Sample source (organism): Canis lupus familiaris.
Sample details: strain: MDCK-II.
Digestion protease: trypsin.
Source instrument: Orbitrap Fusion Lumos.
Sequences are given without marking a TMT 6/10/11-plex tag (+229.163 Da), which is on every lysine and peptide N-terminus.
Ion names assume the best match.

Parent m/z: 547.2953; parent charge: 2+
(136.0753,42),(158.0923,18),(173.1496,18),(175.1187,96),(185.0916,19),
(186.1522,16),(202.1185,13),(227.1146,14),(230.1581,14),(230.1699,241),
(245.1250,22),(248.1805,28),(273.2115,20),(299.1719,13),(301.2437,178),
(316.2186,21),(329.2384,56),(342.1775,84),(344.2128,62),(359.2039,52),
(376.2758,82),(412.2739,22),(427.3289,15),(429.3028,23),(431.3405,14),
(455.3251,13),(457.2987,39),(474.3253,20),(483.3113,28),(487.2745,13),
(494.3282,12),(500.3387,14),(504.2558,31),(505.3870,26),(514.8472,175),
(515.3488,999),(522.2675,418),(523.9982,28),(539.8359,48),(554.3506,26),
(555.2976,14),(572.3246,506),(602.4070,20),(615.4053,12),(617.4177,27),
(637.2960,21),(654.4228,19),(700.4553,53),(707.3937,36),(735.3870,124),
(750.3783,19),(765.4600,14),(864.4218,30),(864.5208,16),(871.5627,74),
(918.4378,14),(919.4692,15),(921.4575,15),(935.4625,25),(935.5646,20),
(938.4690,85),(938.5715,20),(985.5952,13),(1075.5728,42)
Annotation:
y1 +R: 175.1187
y3 +PS: 359.2039
y4 +Y: 522.2675
y5 +D: 637.2960
y6 +L: 750.3783
b1 +N: 344.2128
b2 +L: 457.2987
b3 +D: 572.3246
b4 +Y: 735.3870
b6 +PS: 919.4692
y1-NH3: 158.0923
y2-NH3: 245.1250
y3-NH3: 342.1775
y4-H2O: 504.2558
b3-NH3: 555.2976
a1: 316.2186
a2: 429.3028
a4: 707.3937
imm(Y): 136.0753
whole tag: 230.1699
Proposed peptides:
1) NLDYPSR 0.99
Modified residues: only the fixed ones
Elemental formula: C45[13C]4H77N12[15N]O15
Calculated monoisotopic mass: 1092.5767 Da
Precursor error: -0.6 ppm
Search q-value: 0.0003
Observed mass: 1092.576 Da
Stretches of unproven order: P5-S6